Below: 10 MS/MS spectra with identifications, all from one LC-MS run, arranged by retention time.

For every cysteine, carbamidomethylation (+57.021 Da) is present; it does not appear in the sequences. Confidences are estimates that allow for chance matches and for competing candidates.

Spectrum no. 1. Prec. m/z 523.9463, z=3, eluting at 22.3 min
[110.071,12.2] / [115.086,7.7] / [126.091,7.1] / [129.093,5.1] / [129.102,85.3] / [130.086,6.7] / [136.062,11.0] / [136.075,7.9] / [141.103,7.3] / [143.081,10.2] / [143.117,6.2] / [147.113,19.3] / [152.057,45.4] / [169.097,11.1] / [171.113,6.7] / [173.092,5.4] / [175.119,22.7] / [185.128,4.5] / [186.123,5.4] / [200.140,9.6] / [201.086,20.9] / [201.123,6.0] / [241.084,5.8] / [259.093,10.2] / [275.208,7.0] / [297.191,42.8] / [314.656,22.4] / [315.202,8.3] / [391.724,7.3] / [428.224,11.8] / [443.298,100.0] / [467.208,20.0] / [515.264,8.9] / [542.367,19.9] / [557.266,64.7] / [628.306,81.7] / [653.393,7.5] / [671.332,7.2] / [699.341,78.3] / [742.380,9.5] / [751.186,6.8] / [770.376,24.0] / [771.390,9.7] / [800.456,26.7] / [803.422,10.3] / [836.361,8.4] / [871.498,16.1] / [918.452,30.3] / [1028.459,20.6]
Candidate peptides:
- RAAEEAAAEEVPAKK [high]
Order not shown by the fragments: R1-E4, P12-A13
Fragment ions:
147.113: y1 +K
275.208: y2 +K
443.298: y4 +PA
542.367: y5 +V
800.456: y7 +EE
871.498: y8 +A
428.224: b4
557.266: b5 +E
628.306: b6 +A
314.656: b6^2
699.341: b7 +A
770.376: b8 +A
1028.459: b10 +EE
129.102: y1-H2O
130.086: y1-NH3
653.393: y6-H2O
391.724: y7-H2O^2
742.380: a8
115.086: internal-AA-CO
141.103: internal-PA-CO
143.081: internal-AA
169.097: internal-PA
173.092: internal-AE-CO
200.140: internal-AK
201.086: internal-AE
241.084: internal-EE-H2O
259.093: internal-EE
297.191: internal-PAK

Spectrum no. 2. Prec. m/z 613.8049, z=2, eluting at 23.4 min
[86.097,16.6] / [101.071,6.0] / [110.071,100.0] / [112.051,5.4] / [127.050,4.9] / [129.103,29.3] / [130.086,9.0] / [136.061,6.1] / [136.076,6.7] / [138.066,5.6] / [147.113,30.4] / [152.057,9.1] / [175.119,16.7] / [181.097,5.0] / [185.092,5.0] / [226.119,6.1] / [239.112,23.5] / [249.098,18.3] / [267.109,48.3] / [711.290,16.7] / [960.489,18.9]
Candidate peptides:
- HETEVDVNGVK [fairly high]
Order not shown by the fragments: H1-E2, T3-D6, V7-V10
Fragment ions:
147.113: y1 +K
960.489: y9
267.109: b2 +HE
711.290: b6
129.103: y1-H2O
130.086: y1-NH3
249.098: b2-H2O
239.112: a2
110.071: immonium H

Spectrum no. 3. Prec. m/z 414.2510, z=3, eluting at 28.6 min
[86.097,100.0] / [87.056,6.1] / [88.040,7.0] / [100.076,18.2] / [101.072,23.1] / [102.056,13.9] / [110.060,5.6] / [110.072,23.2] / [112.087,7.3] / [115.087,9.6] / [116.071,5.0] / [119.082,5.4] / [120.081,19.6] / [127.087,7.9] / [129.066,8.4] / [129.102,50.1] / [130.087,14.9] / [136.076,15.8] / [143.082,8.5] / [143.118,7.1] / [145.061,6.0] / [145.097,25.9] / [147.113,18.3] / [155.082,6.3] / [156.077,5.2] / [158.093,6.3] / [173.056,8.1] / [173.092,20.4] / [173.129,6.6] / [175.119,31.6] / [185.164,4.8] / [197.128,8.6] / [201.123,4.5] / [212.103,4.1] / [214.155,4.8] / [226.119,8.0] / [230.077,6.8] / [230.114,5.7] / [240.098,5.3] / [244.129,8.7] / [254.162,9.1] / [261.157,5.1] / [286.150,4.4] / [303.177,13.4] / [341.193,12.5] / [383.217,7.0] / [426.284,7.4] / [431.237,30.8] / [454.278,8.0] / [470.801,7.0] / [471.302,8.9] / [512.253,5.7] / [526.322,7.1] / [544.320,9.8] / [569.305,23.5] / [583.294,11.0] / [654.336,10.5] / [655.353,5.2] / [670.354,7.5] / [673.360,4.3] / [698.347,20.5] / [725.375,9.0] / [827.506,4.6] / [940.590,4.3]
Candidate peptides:
- ATQLVRPLTNK [high]
Order not shown by the fragments: A1-T2, V5-T9
Fragment ions:
147.113: y1 +K
261.157: y2 +N
827.506: y7
940.590: y8 +L
470.801: y8^2
173.092: b2 +AT
129.102: y1-H2O
130.087: y1-NH3
244.129: y2-NH3
526.322: y9-NH3^2
155.082: b2-H2O
145.097: a2
86.097: immonium L/I
87.056: immonium N
101.072: immonium Q
112.087: immonium R-NH3

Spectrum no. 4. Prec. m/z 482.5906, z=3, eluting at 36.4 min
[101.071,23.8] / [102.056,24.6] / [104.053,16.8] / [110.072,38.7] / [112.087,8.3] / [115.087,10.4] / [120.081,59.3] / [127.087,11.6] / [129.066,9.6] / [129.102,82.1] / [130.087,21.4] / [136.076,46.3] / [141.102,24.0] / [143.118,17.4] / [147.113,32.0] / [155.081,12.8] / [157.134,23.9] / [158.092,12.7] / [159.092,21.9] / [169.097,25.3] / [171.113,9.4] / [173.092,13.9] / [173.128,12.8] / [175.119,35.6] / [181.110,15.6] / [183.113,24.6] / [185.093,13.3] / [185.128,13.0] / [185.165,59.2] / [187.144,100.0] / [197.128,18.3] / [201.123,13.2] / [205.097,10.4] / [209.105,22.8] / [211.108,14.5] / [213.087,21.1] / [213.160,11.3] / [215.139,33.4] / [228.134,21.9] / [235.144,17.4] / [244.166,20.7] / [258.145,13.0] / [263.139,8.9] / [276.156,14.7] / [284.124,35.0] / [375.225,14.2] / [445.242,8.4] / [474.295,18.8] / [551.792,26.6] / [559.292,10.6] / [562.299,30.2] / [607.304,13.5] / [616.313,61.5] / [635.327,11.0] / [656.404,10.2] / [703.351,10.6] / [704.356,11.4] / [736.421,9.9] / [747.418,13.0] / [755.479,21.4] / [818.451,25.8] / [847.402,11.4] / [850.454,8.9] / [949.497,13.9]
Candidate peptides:
- TIEVRPDQFQGR [fairly high]
Order not shown by the fragments: T1-I2, V4-R5, P6-D7, Q8-G11
Fragment ions:
175.119: y1 +R
635.327: y5
847.402: y7 +PD
551.792: y9^2 +VR
616.313: y10^2 +E
215.139: b2 +TI
158.092: y1-NH3
607.304: y10-H2O^2
197.128: b2-H2O
187.144: a2
101.071: immonium Q
102.056: immonium E
112.087: immonium R-NH3
120.081: immonium F

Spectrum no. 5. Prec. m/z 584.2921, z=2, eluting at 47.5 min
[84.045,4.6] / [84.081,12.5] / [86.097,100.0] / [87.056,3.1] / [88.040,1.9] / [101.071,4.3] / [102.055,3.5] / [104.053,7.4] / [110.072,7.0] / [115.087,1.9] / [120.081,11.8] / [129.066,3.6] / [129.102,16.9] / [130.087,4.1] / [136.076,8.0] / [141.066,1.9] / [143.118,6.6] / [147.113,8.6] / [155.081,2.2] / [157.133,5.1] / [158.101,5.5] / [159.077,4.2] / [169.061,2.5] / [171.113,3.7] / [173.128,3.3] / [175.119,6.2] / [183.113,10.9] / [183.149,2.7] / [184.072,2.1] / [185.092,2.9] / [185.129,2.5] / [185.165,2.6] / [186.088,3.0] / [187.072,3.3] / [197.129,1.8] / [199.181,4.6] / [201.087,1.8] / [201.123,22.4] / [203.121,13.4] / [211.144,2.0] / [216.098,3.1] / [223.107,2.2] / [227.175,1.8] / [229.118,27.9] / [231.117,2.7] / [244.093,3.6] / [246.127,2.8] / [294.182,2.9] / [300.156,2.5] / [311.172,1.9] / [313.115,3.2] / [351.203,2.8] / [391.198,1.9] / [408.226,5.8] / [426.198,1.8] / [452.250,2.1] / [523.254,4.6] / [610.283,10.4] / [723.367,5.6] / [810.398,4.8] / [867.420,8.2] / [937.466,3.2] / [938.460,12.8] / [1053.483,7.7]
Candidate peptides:
- MVEAADVTFGK [fairly high]
Order not shown by the fragments: M1-V2, E3-V7, F9-G10
Fragment ions:
147.113: y1 +K
351.203: y3 +FG
452.250: y4 +T
937.466: y9
231.117: b2 +MV
129.102: y1-H2O
130.087: y1-NH3
203.121: a2
84.045: immonium E-H2O
84.081: immonium K-NH3
88.040: immonium D
102.055: immonium E
104.053: immonium M
120.081: immonium F

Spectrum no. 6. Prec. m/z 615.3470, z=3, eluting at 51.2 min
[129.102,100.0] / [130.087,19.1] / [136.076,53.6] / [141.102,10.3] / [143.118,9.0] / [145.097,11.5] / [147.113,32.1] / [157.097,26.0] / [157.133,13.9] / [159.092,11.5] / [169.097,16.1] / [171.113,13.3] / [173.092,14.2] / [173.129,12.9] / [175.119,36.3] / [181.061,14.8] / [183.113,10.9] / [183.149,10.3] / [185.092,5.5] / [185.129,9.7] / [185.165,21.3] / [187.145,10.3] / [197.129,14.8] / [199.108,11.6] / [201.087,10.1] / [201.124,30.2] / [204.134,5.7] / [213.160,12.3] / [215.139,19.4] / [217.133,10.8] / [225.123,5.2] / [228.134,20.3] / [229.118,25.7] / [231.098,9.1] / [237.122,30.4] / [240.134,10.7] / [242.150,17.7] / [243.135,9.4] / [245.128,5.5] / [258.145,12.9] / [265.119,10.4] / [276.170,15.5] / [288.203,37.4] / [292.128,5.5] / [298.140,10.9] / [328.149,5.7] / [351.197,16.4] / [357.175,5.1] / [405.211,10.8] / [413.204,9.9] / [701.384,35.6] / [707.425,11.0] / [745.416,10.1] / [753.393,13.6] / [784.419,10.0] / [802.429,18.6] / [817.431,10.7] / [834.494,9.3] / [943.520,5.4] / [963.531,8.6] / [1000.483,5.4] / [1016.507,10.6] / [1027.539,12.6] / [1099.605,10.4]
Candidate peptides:
- VGAIFKEPTVTPTEVQK [fairly high]
Order not shown by the fragments: V1-G2, I4-E7, P8-T9, P12-Q16
Fragment ions:
147.113: y1 +K
701.384: y6
351.197: y6^2
802.429: y7 +T
1099.605: y10 +PTV
157.097: b2 +VG
228.134: b3 +A
745.416: b7
943.520: b9 +PT
130.087: y1-NH3
258.145: y2-NH3
784.419: y7-H2O
129.102: a2
242.150: internal-GAI
328.149: internal-EPT
357.175: internal-EVQ
405.211: internal-FKE

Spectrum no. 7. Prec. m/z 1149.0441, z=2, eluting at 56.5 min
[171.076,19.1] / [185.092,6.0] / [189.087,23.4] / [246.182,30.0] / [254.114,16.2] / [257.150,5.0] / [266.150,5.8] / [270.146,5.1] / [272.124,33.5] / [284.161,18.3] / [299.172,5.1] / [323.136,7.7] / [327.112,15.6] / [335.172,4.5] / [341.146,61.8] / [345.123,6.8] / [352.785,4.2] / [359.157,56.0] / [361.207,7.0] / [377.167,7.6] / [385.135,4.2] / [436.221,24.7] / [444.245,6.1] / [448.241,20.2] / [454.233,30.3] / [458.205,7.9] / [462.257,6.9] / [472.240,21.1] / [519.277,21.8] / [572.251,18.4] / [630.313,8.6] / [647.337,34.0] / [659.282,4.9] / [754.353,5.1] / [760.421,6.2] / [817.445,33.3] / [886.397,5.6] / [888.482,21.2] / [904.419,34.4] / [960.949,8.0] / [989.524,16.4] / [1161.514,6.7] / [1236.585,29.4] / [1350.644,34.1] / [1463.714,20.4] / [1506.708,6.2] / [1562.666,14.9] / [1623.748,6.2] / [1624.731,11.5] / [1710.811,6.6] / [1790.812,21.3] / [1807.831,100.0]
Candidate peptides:
- STTSLPSCLNSCTAGIQASDVK [high]
Order not shown by the fragments: S1-T2, T3-S4, P6-S7, S11-C12, V21-K22
Fragment ions:
246.182: y2 +VK
361.207: y3 +D
448.241: y4 +S
519.277: y5 +A
647.337: y6 +Q
760.421: y7 +I
817.445: y8 +G
888.482: y9 +A
989.524: y10 +T
1236.585: y12 +SC
1350.644: y13 +N
1463.714: y14 +L
1623.748: y15 +C
1807.831: y17 +PS
904.419: y17^2
189.087: b2 +ST
377.167: b4 +TS
630.313: y6-NH3
1790.812: y17-NH3
171.076: b2-H2O
272.124: b3-H2O
359.157: b4-H2O
472.240: b5-H2O
185.092: internal-PS
299.172: internal-GIQ
327.112: internal-PSC-H2O
345.123: internal-PSC
458.205: internal-LPSC
572.251: internal-PSCLN
659.282: internal-PSCLNS

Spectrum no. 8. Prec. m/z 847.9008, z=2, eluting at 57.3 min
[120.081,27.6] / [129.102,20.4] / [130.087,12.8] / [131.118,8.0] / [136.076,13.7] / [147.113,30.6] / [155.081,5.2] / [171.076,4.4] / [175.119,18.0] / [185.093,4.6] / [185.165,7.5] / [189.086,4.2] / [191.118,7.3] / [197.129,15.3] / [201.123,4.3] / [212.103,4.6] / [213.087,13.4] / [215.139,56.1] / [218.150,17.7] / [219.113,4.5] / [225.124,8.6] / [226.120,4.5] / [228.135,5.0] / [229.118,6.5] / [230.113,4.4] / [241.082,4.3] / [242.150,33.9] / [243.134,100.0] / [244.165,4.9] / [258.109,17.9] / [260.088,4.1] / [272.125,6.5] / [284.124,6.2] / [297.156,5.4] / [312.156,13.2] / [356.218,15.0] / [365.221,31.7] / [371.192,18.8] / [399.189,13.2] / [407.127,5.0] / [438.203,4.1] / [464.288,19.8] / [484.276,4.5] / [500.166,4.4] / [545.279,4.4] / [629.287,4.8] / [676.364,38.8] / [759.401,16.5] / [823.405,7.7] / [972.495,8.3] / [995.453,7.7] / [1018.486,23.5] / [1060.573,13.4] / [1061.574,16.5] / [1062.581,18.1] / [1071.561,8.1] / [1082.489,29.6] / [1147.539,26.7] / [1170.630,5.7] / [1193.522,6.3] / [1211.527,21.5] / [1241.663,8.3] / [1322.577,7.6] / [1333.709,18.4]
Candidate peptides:
- LELQESGDM(ox)PDVFAK [high]
Order not shown by the fragments: L1-E2, G7-D8, P10-D11
Fragment ions:
147.113: y1 +K
218.150: y2 +A
365.221: y3 +F
464.288: y4 +V
676.364: y6 +PD
823.405: y7 +M(ox)
995.453: y9 +GD
1082.489: y10 +S
1211.527: y11 +E
243.134: b2 +LE
356.218: b3 +L
484.276: b4 +Q
129.102: y1-H2O
130.087: y1-NH3
201.123: y2-NH3
759.401: y7-CH4SO
1018.486: y10-CH4SO
1193.522: y11-H2O
225.124: b2-H2O
215.139: a2
185.093: internal-PD-CO
191.118: internal-FA-CO
213.087: internal-PD
219.113: internal-FA
230.113: internal-QE-CO
242.150: internal-LQ
258.109: internal-QE
260.088: internal-SGD
312.156: internal-PDV
371.192: internal-ELQ
407.127: internal-SGDM(ox)
120.081: immonium F

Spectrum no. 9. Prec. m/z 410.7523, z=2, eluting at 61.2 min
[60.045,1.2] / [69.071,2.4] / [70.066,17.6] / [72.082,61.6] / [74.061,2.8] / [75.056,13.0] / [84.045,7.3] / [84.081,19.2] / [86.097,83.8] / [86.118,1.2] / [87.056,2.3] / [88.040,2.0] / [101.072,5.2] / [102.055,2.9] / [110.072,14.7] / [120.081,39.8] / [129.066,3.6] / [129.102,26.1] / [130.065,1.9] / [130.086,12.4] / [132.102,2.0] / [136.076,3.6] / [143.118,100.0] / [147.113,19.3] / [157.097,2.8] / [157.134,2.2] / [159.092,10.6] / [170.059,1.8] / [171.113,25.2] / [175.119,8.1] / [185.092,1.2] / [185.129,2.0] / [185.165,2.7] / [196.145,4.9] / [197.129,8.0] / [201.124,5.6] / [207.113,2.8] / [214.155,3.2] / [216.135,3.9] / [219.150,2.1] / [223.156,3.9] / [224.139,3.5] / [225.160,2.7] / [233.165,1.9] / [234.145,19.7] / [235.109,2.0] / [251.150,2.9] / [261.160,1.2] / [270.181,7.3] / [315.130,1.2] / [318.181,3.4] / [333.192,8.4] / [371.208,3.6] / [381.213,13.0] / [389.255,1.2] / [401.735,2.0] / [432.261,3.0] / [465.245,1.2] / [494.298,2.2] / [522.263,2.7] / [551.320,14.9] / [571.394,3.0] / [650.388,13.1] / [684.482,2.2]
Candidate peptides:
- GIVGLFSK [high]
Order not shown by the fragments: G1-I2
Fragment ions:
147.113: y1 +K
234.145: y2 +S
381.213: y3 +F
494.298: y4 +L
551.320: y5 +G
650.388: y6 +V
171.113: b2 +GI
270.181: b3 +V
129.102: y1-H2O
130.086: y1-NH3
216.135: y2-H2O
143.118: a2
157.097: internal-VG
207.113: internal-FS-CO
233.165: internal-LF-CO
235.109: internal-FS
261.160: internal-LF
318.181: internal-GLF
60.045: immonium S
72.082: immonium V
84.081: immonium K-NH3
86.097: immonium L/I
120.081: immonium F

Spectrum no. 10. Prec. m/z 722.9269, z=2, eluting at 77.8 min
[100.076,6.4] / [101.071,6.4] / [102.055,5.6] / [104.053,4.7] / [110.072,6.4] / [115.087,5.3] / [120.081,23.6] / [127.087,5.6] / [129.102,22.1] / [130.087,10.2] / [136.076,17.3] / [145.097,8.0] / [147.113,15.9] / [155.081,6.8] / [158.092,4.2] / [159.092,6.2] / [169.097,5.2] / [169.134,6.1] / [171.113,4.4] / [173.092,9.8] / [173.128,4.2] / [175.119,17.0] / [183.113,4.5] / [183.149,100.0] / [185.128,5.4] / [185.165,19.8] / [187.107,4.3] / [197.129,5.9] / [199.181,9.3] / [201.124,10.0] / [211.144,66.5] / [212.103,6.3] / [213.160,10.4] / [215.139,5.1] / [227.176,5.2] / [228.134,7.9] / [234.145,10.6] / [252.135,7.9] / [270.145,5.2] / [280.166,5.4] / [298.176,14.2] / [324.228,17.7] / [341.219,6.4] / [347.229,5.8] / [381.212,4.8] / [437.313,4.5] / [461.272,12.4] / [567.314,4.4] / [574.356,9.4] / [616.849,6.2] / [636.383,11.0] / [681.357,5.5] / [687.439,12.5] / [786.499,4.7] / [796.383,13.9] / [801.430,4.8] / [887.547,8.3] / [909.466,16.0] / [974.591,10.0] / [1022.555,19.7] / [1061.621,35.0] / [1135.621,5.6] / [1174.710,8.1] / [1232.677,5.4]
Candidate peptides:
- IVPLLIDSNVAYK [high]
Order not shown by the fragments: I1-V2, P3-L4, S8-V10, A11-Y12
Fragment ions:
147.113: y1 +K
381.212: y3 +AY
681.357: y6 +SNV
796.383: y7 +D
909.466: y8 +I
1022.555: y9 +L
1232.677: y11 +PL
616.849: y11^2
213.160: b2 +IV
129.102: y1-H2O
130.087: y1-NH3
185.165: a2
324.228: internal-PLL
437.313: internal-PLLI
136.076: immonium Y
Probably mixed in: ATPLSSTVILNLSK/2 at m/z 722.43, with b2 173.092, y2 234.145, b3 270.145, y3 347.229, y4 461.272, y5 574.356, y6 687.439, y9 974.591, y10 1061.621, y11 1174.710

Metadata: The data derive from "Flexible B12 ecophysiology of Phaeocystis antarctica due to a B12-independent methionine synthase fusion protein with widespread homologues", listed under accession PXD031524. Sample source (organism): Phaeocystis antarctica. Protein digestion was performed with trypsin. MS used: Q Exactive.